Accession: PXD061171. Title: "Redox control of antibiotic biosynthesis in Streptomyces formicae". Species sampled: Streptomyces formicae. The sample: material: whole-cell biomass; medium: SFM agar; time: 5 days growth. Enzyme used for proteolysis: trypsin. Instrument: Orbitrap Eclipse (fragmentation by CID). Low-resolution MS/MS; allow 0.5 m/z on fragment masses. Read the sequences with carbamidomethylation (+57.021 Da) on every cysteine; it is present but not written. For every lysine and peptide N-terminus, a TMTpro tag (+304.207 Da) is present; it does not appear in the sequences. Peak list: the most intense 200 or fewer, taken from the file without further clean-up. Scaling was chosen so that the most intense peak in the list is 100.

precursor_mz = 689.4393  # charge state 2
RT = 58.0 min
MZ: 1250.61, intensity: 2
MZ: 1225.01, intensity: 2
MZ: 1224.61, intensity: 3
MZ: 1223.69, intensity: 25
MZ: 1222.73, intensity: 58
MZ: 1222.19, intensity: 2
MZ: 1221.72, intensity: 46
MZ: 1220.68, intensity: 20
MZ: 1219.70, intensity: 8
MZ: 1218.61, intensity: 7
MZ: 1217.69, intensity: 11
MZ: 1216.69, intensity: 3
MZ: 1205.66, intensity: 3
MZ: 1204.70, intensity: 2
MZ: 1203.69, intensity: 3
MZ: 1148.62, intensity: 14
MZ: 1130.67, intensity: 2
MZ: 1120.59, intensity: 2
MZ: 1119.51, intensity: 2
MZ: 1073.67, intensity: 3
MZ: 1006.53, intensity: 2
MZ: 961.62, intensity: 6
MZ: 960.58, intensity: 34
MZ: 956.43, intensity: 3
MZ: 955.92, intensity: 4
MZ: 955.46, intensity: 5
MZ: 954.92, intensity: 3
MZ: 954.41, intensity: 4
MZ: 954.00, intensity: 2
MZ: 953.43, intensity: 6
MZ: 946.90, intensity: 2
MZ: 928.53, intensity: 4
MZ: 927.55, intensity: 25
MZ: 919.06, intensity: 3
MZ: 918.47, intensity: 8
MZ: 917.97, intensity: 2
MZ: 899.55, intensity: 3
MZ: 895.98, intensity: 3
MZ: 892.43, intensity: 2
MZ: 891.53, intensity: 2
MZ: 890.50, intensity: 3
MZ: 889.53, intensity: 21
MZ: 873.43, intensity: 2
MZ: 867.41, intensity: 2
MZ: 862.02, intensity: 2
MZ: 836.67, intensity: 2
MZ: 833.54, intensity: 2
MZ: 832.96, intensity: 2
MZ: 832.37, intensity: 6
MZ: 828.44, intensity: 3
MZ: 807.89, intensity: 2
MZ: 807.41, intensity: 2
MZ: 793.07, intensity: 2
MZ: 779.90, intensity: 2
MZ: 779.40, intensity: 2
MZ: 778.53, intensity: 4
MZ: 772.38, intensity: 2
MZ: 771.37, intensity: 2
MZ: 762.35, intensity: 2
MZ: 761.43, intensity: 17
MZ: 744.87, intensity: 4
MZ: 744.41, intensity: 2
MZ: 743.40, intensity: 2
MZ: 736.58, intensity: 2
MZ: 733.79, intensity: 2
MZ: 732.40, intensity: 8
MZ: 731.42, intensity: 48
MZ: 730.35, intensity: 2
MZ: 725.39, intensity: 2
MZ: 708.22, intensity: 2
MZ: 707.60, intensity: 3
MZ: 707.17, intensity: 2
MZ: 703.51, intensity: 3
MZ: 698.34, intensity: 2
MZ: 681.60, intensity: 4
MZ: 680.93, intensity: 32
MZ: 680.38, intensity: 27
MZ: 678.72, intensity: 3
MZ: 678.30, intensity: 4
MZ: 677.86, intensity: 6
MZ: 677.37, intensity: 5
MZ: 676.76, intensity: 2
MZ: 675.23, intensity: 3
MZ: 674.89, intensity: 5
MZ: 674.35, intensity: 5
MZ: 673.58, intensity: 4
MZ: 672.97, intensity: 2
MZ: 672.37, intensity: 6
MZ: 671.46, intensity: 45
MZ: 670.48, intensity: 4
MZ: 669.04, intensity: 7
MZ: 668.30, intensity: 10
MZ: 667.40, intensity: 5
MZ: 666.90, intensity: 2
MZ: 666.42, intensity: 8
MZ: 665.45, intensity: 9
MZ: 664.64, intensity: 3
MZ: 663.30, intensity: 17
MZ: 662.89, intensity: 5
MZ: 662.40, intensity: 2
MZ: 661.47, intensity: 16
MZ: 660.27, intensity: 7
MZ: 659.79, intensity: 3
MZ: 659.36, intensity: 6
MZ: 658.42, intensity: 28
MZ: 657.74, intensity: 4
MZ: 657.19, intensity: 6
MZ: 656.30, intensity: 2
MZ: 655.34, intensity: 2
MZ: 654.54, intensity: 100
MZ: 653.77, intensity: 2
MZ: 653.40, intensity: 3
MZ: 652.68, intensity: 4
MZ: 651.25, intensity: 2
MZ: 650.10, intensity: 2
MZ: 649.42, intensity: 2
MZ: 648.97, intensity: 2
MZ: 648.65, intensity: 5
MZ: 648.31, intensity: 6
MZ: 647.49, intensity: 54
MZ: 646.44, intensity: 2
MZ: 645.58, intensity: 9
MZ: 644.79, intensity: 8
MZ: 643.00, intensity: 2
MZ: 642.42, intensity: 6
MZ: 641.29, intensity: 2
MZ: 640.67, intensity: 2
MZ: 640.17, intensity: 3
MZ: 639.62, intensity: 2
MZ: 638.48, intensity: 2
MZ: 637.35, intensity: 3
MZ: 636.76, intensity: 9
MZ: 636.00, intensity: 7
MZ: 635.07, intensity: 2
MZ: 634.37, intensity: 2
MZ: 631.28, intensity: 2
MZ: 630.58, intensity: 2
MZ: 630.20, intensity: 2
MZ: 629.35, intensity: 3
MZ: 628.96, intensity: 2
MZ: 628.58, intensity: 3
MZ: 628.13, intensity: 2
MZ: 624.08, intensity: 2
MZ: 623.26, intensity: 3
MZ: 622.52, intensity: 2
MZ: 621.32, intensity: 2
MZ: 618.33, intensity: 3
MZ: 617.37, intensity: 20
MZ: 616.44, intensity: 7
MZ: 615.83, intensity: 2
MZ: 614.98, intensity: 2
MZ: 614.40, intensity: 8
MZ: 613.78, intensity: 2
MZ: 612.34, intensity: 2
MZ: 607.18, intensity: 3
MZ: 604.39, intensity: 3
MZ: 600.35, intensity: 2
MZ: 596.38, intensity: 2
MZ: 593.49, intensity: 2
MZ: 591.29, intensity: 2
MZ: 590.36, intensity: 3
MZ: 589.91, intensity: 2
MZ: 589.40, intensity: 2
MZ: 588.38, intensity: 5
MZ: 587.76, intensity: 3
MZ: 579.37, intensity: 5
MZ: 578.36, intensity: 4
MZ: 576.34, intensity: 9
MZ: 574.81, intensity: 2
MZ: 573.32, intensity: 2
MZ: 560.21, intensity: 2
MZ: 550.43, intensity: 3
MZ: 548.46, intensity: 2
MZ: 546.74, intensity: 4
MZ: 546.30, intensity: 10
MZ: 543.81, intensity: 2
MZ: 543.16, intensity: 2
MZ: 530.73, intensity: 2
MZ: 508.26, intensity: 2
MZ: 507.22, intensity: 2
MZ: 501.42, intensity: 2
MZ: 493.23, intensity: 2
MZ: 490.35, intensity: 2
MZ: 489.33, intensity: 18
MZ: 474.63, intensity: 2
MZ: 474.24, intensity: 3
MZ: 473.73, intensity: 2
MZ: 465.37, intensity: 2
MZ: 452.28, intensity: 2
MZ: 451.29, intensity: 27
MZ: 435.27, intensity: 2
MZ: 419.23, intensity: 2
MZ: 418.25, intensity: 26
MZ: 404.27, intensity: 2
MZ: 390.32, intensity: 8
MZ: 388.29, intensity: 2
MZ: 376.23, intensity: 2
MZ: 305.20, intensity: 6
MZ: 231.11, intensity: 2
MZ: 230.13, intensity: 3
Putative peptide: LAGANPVK
Certainty: 99%
Molecular formula: C50[13C]14H110N12[15N]4O16; Precursor mass error: +0.3 ppm; Backbone bonds with an ion: 7 of 7; Source protein: beta-N-acetylhexosaminidase (KY5_2925c, A0A291Q8Z3); Residues: 376-383; Protein's organism: Streptomyces formicae; Residues the ladder does not order: none
Ions assigned: y1 (451.29), y2 (550.43), y3 (647.49), y4 (761.43), y6 (889.53), y7 (960.58), b1 (418.25), b2 (489.33), b3 (546.30), b4 (617.37), b5 (731.42), b6 (828.44), b7 (927.55), a1 (390.32), precursor-H2O^2+ (680.38), b1 isotope (419.23), y1 isotope (452.28), b2 isotope (490.35), b4 isotope (618.33), y3 isotope (648.31), b5 isotope (732.40), y4 isotope (762.35), y6 isotope (890.50), b7 isotope (928.53), y7 isotope (961.62)